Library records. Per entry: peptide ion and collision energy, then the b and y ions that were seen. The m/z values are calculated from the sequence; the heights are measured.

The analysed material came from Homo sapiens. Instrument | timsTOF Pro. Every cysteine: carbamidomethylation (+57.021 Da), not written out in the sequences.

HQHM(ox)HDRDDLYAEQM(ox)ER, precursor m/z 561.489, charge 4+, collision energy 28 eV
266.125 / 465 = b2
304.162 / 2976 = y2
344.143 / 5859 = b5^2
451.197 / 2837 = y3
550.219 / 5439 = b4
579.255 / 3161 = y4
594.734 / 7582 = b9^2
651.276 / 9999 = b10^2
708.298 / 5859 = y5
732.807 / 5395 = b11^2
768.326 / 3396 = b12^2
779.335 / 3535 = y6
847.365 / 6000 = y13^2
942.399 / 465 = y7
970.394 / 2047 = b15^2

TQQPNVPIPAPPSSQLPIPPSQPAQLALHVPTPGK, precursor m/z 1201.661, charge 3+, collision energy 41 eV
358.172 / 6503 = b3
455.225 / 4077 = b4
569.268 / 5341 = b5
668.336 / 9999 = b6
765.389 / 4563 = b7
848.499 / 5146 = y8
869.486 / 8056 = y17^2
878.473 / 7475 = b8
974.554 / 6699 = y19^2
1032.620 / 4563 = y10
1046.563 / 5434 = b10
1240.668 / 3398 = b12
1328.769 / 4370 = y13
1363.255 / 6699 = y27^2
1468.324 / 6894 = y29^2

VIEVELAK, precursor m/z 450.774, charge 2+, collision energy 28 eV
331.234 / 9857 = y3
342.202 / 3403 = b3
460.277 / 9999 = y4
559.345 / 5175 = y5
688.388 / 2481 = y6
801.472 / 7729 = y7

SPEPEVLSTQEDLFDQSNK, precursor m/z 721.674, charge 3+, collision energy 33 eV
261.156 / 3261 = y2
314.135 / 3091 = b3
348.188 / 3991 = y3
411.187 / 2403 = b4
476.246 / 3476 = y4
540.230 / 3132 = b5
591.273 / 6738 = y5
639.298 / 6181 = b6
706.320 / 2661 = y12^2
738.342 / 9999 = y6
752.383 / 2318 = b7
762.862 / 2489 = y13^2
839.415 / 3432 = b8
851.426 / 4548 = y7
925.444 / 3217 = y16^2
940.462 / 2274 = b9
966.453 / 2917 = y8
1038.492 / 2705 = y18^2
1068.521 / 2318 = b10
1095.495 / 3947 = y9
1197.563 / 815 = b11
1223.554 / 858 = y10
1312.590 / 2876 = b12

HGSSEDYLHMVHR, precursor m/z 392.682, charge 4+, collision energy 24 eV
282.120 / 3674 = b3
340.176 / 7592 = y5^2
369.152 / 9999 = b4
411.246 / 5419 = y3
498.194 / 3252 = b5
535.764 / 4216 = y8^2
542.287 / 5361 = y4
613.221 / 6025 = b6
679.346 / 4458 = y5
792.430 / 2469 = y6

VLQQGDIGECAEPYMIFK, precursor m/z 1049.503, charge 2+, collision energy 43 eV
407.265 / 8940 = y3
469.277 / 9999 = b4
526.298 / 7309 = b5
641.325 / 5478 = b6
754.409 / 3269 = b7
798.422 / 5097 = y6
811.431 / 6059 = b8
927.464 / 8940 = y7
940.473 / 6249 = b9
1158.532 / 4135 = y9
1300.584 / 1058 = b12
1344.596 / 2885 = y11
1457.680 / 1731 = y12
1572.707 / 2212 = y13